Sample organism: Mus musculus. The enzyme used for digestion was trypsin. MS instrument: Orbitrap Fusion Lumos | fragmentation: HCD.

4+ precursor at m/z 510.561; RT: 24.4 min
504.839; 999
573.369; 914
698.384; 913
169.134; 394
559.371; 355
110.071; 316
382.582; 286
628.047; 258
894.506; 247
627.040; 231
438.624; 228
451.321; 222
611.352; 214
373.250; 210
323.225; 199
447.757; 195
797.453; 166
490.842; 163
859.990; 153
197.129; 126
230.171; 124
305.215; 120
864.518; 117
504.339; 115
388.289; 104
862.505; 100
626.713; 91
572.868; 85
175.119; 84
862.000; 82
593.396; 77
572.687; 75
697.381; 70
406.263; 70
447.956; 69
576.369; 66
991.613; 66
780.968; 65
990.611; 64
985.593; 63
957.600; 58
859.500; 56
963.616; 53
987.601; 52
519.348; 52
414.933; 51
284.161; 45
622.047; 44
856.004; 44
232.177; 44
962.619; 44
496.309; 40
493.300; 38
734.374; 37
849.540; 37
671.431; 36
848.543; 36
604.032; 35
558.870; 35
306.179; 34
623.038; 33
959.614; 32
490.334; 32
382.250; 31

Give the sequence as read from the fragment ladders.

Given a precursor m/z of 510.561 and a charge of 4+, the neutral mass equals 2038.215 Da.

Stepping through the y ions from the C-terminus, beginning from water plus a proton (19.018):
y1 451.321: +432.303 = K(+304.21)
y2 611.352: +160.031 = C(+57.02)
y3 698.384: +87.032 = S
y4 797.453: +99.069 = V
y5 894.506: +97.053 = P
Beyond the last y ion, up to the whole peptide (MH+): 1144.72 = residues not identified by this step

b fragments, read from the N-terminus, starting with one proton (1.007):
b1 406.263: +405.256 = T with the terminal +304.21
b2 519.348: +113.085 = L/I
b3 576.369: +57.021 = G

Given the precursor mass, the b ion at 576.369 and the y ion at 894.506 break bonds that are 569.35 apart: a gap, perhaps H + K(+304.21)

Combined: [TMTpro]-TLG[569.35]PVSC[Carbamidomethyl]K[TMTpro]. These steps give only the mass of each gap. Read L as L or I.

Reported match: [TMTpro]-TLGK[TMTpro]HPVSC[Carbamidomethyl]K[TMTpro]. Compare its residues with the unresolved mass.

569.35 Da is K[TMTpro]H, whose residues add up to 569.361.
Peptide mass: 2038.218 Da (calculated).

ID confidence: confident, 99%
Labelled peaks:
ion	m/z
Imm-H	110.071
internal PV-CO	169.134
internal PV	197.129
internal PVS	284.161
cleaved tag	305.215
y2²⁺	306.179
b5³⁺	382.582
b1	406.263
b6³⁺	414.933
y5²⁺	447.757
b7³⁺	447.956
y1	451.321
internal GK[TMTpro]	490.334
b4²⁺	504.839
b2	519.348
b5²⁺	573.369
b3	576.369
y2	611.352
b7²⁺	671.431
y3	698.384
y4	797.453
y5	894.506